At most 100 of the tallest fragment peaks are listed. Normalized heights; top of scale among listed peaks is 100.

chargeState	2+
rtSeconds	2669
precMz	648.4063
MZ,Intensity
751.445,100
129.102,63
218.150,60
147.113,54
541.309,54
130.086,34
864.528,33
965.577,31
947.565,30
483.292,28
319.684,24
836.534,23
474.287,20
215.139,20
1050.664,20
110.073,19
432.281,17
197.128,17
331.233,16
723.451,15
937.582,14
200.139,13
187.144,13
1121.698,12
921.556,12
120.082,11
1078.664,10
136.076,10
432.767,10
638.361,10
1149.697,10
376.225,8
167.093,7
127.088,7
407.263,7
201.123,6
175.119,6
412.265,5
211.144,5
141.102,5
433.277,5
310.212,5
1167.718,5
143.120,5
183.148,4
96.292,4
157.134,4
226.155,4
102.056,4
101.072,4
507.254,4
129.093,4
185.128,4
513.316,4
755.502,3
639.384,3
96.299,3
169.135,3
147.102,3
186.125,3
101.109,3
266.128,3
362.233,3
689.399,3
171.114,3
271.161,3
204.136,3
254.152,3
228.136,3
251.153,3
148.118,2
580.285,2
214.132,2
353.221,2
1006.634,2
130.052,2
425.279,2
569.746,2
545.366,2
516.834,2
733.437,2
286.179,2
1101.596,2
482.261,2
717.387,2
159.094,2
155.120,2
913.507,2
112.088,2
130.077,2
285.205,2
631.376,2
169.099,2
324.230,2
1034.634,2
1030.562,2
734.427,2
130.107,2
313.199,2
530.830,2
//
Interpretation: [Carbamidomethyl]-RVVEPLITLAK [65%]
Interpreted peaks: b6 = 751.445 | y1-H2O = 129.102 | y2 = 218.150 | y1 = 147.113 | b4 = 541.309 | y1-NH3 = 130.086 | b7 = 864.528 | b8 = 965.577 | b8-H2O = 947.565 | b8^2+ = 483.292 | b5^2+ = 319.684 | a7 = 836.534 | b8-H2O^2+ = 474.287 | internal-IT = 215.139 | a9 = 1050.664 | y4 = 432.281 | internal-IT-H2O = 197.128 | y3 = 331.233 | a6 = 723.451 | a8 = 937.582 | y2-H2O = 200.139 | internal-IT-CO = 187.144 | a10 = 1121.698 | b9 = 1078.664 | b7^2+ = 432.767 | b5 = 638.361 | b10 = 1149.697 | b6^2+ = 376.225 | y2-NH3 = 201.123 | b3 = 412.265 | internal-PL = 211.144 | internal-PL-CO = 183.148 | internal-LA-CO = 157.134 | E immonium = 102.056 | internal-LA = 185.128 | a4 = 513.316 | y7 = 755.502 | y1 isotope = 148.118 | b1 = 214.132 | y5 = 545.366 | b6-H2O = 733.437 | R-NH3 immonium = 112.088 | a2 = 285.205 | internal-PLI = 324.230 | b2 = 313.199 | b9-H2O^2+ = 530.830

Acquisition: The sample derives from Escherichia coli. Protease for the digest: trypsin. For these measurements the instrument was Q Exactive and fragmentation was done by HCD.